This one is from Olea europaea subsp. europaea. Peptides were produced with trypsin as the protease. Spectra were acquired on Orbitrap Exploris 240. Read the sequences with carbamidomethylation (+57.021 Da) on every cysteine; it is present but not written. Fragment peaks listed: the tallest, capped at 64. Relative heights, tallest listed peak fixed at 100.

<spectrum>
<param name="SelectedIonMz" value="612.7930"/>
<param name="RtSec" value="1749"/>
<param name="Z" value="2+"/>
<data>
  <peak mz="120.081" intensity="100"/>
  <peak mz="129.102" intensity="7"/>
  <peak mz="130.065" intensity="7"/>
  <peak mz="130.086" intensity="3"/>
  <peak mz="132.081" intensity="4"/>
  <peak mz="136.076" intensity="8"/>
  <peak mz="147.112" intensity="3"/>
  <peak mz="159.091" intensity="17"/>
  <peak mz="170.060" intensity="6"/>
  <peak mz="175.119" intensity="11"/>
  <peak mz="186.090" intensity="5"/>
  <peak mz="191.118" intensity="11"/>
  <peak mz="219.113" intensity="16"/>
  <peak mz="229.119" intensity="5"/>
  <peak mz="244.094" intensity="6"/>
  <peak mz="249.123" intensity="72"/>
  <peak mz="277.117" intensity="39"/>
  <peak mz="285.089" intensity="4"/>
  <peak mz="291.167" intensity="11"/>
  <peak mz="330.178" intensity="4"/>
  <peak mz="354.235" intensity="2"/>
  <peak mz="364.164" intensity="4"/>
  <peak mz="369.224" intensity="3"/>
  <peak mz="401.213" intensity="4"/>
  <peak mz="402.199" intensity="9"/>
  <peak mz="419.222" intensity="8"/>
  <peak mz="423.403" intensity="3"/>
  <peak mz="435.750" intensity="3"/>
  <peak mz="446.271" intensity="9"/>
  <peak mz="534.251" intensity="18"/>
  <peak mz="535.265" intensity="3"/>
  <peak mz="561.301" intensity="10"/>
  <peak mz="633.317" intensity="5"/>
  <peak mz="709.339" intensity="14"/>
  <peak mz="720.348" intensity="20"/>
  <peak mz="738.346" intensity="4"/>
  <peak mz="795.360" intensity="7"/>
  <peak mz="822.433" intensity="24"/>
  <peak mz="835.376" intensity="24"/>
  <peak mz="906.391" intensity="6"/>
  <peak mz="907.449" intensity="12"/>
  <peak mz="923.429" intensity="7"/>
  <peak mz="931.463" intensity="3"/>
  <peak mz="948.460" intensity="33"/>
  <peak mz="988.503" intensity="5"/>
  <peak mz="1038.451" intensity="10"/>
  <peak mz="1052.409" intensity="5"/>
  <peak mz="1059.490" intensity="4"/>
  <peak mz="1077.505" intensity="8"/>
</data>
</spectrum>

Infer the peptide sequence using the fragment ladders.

Since the precursor at m/z 612.7930 has charge 2+, its neutral mass is 1223.571 Da.

With water plus a proton (19.018) as the starting point, the y ladder from the C-terminus reads:
y1 147.112: +128.094 = K
y3 291.167: +144.055 = a gap (could be G + S, in either order)
y4 419.222: +128.055 = Q
y5 534.251: +115.029 = D
y6 633.317: +99.066 = V
y7 720.348: +87.031 = S
y8 835.376: +115.028 = D
y9 948.460: +113.084 = L/I
y10 1077.505: +129.045 = E
From the final y ion to the whole peptide (MH+): 147.07 = F

Result: FELDSVDQ[gap 144.055]K, incomplete where a mass is shown. Read L as L or I.

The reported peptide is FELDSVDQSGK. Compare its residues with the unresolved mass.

SG weighs 144.053, for the gap of 144.055.
The whole peptide comes to 1223.567 Da, against 1223.571 measured.

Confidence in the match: 99%
Peak annotations:
147.112	y1
291.167	y3
419.222	y4
534.251	y5
633.317	y6
720.348	y7
835.376	y8
948.460	y9
1077.505	y10
277.117	b2
129.102	y1-H2O
130.086	y1-NH3
401.213	y4-H2O
402.199	y4-NH3
1059.490	y10-H2O
249.123	a2
229.119	int(LD)
244.094	int(DQ)
120.081	imm F